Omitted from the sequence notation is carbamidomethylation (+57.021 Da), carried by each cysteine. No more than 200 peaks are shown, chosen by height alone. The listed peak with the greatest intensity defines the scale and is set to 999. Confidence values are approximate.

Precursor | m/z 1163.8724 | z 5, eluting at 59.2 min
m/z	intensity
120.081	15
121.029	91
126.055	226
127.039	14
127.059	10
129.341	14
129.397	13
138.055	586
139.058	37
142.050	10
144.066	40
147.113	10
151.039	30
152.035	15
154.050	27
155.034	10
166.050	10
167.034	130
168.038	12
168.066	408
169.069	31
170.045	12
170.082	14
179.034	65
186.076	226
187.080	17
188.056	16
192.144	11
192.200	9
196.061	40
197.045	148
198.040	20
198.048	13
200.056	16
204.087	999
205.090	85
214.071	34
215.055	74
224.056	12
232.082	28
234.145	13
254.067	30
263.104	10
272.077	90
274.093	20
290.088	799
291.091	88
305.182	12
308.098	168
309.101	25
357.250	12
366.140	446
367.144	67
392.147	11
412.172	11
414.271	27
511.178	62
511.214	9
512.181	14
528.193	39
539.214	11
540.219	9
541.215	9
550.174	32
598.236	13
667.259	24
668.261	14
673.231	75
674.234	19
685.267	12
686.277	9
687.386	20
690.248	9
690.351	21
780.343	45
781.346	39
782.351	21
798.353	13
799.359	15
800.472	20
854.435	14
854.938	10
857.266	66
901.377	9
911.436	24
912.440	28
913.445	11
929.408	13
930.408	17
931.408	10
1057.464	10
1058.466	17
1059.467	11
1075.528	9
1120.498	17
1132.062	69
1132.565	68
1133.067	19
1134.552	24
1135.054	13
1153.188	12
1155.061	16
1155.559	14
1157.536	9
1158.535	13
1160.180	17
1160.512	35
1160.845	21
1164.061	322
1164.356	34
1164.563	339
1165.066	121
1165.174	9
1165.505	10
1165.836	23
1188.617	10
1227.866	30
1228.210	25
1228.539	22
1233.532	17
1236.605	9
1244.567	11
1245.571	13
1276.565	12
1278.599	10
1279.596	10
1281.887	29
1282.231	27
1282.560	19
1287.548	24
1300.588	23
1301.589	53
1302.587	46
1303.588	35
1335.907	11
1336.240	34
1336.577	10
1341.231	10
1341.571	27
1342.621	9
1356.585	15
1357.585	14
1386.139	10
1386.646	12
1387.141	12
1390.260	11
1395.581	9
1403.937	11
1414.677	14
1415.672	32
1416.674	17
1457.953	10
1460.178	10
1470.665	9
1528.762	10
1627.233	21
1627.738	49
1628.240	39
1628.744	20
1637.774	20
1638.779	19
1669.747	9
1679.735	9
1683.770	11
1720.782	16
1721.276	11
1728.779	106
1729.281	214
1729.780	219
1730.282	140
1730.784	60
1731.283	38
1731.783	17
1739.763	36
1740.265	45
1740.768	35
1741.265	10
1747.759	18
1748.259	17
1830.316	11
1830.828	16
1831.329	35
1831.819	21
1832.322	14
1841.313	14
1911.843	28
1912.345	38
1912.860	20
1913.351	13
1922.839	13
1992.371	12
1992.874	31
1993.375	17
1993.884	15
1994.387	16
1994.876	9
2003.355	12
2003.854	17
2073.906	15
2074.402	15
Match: FDEFFSQGCAPGYEKN[+2560.8679]STLCDLCIGPLK picked at isotope +1 (90%)
Bonds covered: 6 of 27; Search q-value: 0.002
Assigned peaks: 120.081 immonium F, 138.055 oxonium HexNAc fragment, 139.058 oxonium HexNAc fragment isotope, 144.066 oxonium HexNAc fragment, 168.066 oxonium HexNAc-2H2O, 169.069 oxonium HexNAc-2H2O isotope, 186.076 oxonium HexNAc-H2O, 187.080 oxonium HexNAc-H2O isotope, 204.087 oxonium HexNAc, 205.090 oxonium HexNAc isotope, 290.088 oxonium NeuGc-H2O, 291.091 oxonium NeuGc-H2O isotope, 308.098 oxonium NeuGc, 309.101 oxonium NeuGc isotope, 357.250 y3, 366.140 oxonium HexHexNAc, 367.144 oxonium HexHexNAc isotope, 392.147 b3, 414.271 y4, 528.193 oxonium Hex2HexNAc, 539.214 b4, 540.219 b4 isotope, 687.386 y6, 800.472 y7, 1627.233 Y0(2+), 1627.738 Y0(2+) isotope, 1628.240 Y0(2+) 2nd isotope, 1628.744 Y0(2+) 3rd isotope, 1728.779 Y1(2+), 1729.281 Y1(2+) isotope, 1729.780 Y1(2+) 2nd isotope, 1730.282 Y1(2+) 3rd isotope, 1830.316 Y2(2+), 1830.828 Y2(2+) isotope, 1831.329 Y2(2+) 2nd isotope, 1831.819 Y2(2+) 3rd isotope, 1992.371 Y4(2+), 1992.874 Y4(2+) isotope, 1993.375 Y4(2+) 2nd isotope, 1993.884 Y4(2+) 3rd isotope

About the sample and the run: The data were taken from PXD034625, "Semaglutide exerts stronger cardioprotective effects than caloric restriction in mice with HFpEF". Taxonomy: Mus musculus. Protein cleavage by trypsin. Ion dissociation was performed by HCD.